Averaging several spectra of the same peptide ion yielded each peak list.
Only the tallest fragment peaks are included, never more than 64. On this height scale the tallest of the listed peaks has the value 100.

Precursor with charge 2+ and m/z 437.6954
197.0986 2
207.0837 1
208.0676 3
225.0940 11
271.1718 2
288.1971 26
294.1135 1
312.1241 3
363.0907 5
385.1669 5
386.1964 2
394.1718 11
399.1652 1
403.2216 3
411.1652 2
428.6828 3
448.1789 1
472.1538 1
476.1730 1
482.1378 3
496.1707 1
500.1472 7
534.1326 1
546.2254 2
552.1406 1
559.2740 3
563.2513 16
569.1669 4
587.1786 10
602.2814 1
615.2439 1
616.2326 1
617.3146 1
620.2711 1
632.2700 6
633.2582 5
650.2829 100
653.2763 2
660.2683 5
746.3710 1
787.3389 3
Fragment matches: 288.20 y2, 403.22 y3, 563.25 y4, 650.28 y5, 787.34 y6, 394.17 y6++, 225.09 b2, 312.12 b3, 472.15 b4, 587.18 b5, 271.17 y2-NH3, 386.20 y3-NH3, 546.23 y4-NH3, 632.27 y5-H2O, 633.26 y5-NH3, 385.17 y6-H2O++, 207.08 b2-H2O, 294.11 b3-H2O, 569.17 b5-H2O, 197.10 a2, 428.68 prec-H2O++, 363.09 int. SC(+57.02)D, 476.17 int. SC(+57.02)DL, 500.15 int. HSC(+57.02)D
Best hit: SHSC(+57.02)DLR (near certain, 99%)
Modified residues: carbamidomethylation on C4
Chemical formula: C33H55N13O13S
Calculated monoisotopic mass: 873.3763 Da
Bonds covered: 5 of 6
Protein match: Glutamate dehydrogenase (GDH1, Q43260)
Order taken from the database: L6-R7

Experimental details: The sample analysed here came from Zea mays. Fragmentation by CID.